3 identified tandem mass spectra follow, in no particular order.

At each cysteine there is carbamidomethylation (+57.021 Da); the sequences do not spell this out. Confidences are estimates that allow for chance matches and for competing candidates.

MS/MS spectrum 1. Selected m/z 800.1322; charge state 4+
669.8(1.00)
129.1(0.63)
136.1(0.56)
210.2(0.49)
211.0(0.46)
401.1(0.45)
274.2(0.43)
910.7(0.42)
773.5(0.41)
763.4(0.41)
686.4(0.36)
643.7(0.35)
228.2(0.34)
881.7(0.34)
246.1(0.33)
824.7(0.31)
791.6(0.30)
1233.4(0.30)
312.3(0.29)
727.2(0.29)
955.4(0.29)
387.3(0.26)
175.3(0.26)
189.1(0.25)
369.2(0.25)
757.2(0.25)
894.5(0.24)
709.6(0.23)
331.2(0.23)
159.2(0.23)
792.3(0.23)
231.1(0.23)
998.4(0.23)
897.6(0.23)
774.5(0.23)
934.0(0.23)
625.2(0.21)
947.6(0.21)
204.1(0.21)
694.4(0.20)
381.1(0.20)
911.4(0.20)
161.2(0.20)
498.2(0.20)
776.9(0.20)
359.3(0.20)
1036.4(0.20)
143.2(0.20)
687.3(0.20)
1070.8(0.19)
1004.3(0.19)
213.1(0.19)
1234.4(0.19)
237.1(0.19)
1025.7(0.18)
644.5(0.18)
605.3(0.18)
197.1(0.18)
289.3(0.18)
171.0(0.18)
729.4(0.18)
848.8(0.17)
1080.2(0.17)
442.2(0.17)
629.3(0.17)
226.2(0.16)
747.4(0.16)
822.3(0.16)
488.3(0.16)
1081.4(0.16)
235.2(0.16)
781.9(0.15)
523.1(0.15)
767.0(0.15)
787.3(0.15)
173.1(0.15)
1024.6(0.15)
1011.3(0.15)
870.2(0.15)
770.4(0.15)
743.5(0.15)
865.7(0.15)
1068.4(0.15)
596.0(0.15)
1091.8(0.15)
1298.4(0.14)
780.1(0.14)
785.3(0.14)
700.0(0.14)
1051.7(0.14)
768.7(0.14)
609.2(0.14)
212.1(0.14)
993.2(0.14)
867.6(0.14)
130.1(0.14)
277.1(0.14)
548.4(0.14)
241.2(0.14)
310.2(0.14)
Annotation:
* 175.3 = y1
* 312.3 = y2
* 498.2 = y3
* 629.3 = y4
* 686.4 = y5
* 773.5 = y6
* 387.3 = y6++
* 776.9 = y13++
* 1233.4 = y21++
* 189.1 = b2
* 246.1 = b3
* 359.3 = b4
* 605.3 = b6
* 228.2 = b3-H2O
* 488.3 = b5-H2O
* 1025.7 = b10-H2O
* 161.2 = a2
* 136.1 = immonium Y
* 159.2 = immonium W
* 687.3 = y5 isotope
* 774.5 = y6 isotope
Peptide call: TSGIFVKPVNMDNLEKETNSGYSGMWHR
Probability correct: 99%
Competing matches: n/a
Mods: none
Intensity explained: 24%
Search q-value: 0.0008
Order not shown by the fragments: T1-S2, F5-V6, P8-E15, K16-Y22

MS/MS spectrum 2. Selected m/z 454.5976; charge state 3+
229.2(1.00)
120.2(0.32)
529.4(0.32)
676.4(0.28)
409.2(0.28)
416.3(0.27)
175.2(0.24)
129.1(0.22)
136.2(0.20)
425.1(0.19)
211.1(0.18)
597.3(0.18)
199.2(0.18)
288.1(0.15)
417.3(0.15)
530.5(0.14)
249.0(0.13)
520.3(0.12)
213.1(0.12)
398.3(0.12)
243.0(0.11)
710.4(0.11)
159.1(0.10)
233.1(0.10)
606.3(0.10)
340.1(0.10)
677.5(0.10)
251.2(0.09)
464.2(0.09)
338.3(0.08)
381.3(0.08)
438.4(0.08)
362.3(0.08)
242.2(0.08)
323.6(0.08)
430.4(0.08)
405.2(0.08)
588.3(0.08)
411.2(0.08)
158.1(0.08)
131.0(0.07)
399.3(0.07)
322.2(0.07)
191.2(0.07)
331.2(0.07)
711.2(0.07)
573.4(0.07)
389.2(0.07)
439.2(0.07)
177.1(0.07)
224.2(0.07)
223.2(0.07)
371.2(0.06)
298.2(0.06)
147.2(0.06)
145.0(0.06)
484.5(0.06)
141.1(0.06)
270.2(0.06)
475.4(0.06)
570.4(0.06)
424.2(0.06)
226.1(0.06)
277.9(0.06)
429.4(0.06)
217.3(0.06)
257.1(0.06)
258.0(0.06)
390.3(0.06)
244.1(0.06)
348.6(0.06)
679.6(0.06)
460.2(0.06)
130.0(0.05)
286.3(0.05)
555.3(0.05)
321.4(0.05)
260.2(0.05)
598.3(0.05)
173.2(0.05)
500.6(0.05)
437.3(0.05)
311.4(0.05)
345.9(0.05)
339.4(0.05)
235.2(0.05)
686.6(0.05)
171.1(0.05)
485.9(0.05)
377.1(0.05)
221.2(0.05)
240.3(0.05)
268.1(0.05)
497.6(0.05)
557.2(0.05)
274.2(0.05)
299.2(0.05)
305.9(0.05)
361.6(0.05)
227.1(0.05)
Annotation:
* 175.2 = y1
* 288.1 = y2
* 416.3 = y3
* 529.4 = y4
* 676.4 = y5
* 573.4 = b5
* 398.3 = y3-H2O
* 120.2 = immonium F
* 530.5 = y4 isotope
* 677.5 = y5 isotope
Peptide call: EKEVSIFLQLR
Probability correct: 99%
Competing matches: n/a
Mods: none
Intensity explained: 20%
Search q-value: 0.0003
Order not shown by the fragments: E1-S5

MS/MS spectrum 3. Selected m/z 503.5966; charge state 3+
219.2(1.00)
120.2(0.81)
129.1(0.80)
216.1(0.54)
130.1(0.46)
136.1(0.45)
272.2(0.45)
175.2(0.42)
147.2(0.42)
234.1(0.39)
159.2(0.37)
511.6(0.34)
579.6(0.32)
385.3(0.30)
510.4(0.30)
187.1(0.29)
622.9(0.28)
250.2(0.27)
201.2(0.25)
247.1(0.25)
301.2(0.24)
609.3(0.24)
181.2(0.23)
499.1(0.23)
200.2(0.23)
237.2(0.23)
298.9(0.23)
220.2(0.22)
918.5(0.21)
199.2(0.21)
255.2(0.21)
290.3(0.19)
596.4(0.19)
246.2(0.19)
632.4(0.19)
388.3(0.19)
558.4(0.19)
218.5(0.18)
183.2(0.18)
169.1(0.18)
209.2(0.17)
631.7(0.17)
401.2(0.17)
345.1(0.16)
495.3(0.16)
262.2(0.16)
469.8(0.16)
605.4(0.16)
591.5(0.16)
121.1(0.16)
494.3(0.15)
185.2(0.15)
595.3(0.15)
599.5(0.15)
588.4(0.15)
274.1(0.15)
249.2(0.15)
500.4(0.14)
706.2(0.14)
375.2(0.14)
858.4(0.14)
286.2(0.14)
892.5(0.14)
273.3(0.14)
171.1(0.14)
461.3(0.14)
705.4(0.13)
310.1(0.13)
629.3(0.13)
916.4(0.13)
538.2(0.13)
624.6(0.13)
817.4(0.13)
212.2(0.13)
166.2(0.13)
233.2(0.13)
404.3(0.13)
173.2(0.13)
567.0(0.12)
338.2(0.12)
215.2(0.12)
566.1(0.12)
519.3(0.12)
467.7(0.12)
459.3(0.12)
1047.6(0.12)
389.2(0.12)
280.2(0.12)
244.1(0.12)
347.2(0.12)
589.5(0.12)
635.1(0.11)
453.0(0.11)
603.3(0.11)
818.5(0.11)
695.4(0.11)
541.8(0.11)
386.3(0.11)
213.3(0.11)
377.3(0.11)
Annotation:
* 147.2 = y1
* 234.1 = y2
* 347.2 = y3
* 510.4 = y4
* 817.4 = y7
* 918.5 = y8
* 1047.6 = y9
* 588.4 = y10++
* 247.1 = b2
* 375.2 = b7++
* 129.1 = y1-H2O
* 219.2 = a2
* 120.2 = immonium F
* 136.1 = immonium Y
Peptide call: FVSQETGHLYISK
Probability correct: 99%
Competing matches: n/a
Mods: none
Intensity explained: 25%
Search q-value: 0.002
Order not shown by the fragments: F1-V2, H8-L9

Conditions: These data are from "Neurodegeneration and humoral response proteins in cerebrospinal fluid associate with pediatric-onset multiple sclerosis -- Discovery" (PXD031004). The biological source of the sample is Homo sapiens. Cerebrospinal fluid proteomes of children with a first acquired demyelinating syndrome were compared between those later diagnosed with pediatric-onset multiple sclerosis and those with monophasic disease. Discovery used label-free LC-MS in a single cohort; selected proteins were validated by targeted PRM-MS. Proteins were proteolysed with trypsin. The spectra were recorded on Orbitrap Fusion. Fragment masses are of low resolution, good to about 0.5 m/z.